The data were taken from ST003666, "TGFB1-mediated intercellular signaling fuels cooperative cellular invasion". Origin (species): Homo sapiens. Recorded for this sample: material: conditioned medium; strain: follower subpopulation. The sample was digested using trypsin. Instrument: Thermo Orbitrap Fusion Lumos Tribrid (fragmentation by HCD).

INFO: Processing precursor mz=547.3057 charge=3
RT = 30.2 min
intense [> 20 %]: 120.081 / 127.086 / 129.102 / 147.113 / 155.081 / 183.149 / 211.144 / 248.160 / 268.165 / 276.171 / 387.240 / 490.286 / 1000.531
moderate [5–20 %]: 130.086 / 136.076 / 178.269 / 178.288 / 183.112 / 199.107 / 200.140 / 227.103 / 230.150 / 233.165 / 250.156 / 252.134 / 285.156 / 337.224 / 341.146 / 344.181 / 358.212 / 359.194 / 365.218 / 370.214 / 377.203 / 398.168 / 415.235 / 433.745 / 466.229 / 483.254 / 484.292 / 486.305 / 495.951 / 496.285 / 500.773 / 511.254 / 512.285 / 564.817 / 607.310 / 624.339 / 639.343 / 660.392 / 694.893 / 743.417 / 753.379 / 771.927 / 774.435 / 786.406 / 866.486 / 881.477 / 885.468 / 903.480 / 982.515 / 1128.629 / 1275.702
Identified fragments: {"y1 +K": 147.11, "y2 +T": 248.16, "y3 +E": 377.20, "y4 +L": 490.29, "y6 +GL": 660.39, "y7 +N": 774.44, "y8 +E": 903.48, "y9 +P": 1000.53, "y9^2": 500.77, "y10 +K": 1128.63, "y10^2": 564.82, "y11 +F": 1275.70, "y12^2 +L": 694.89, "y13^2 +P": 743.42, "y13^3": 495.95, "y14^2 +G": 771.93, "b2 +PG": 155.08, "b3 +P": 252.13, "b4 +L": 365.22, "b5 +F": 512.29, "b8 +KPE": 866.49, "b8^2": 433.75, "y1-18": 129.10, "y1-17": 130.09, "y2-18": 230.15, "y3-18": 359.19, "y8-18": 885.47, "y9-18": 982.52, "a2": 127.09, "a4": 337.22, "a5": 484.29, "PL-28 internal": 183.15, "PE-28 internal": 199.11, "PL internal": 211.14, "PE internal": 227.10, "GPL internal": 268.17, "FK internal": 276.17, "NGL internal": 285.16, "PEN internal": 341.15, "LET internal": 344.18, "PLF internal": 358.21, "PENG internal": 398.17, "GPLF internal": 415.24, "PLFK internal": 486.31, "PENGL internal": 511.25, "PENGLL internal": 624.34, "immonium F": 120.08, "y13^3 M+1": 496.29}
Best match: PGPLFKPENGLLETK, very high
Mods: none | Chemical formula: C76H122N18O22 | Theoretical neutral mass: 1638.8981 Da | Backbone bonds with an ion: 13 of 14 | Protein match: Vitamin K-dependent protein S (PROS1, P07225) | Location: 410-424 | Taxon: Homo sapiens | Precursor neutral mass: 1638.895 Da | Order not fixed by the main ion series: G10-L11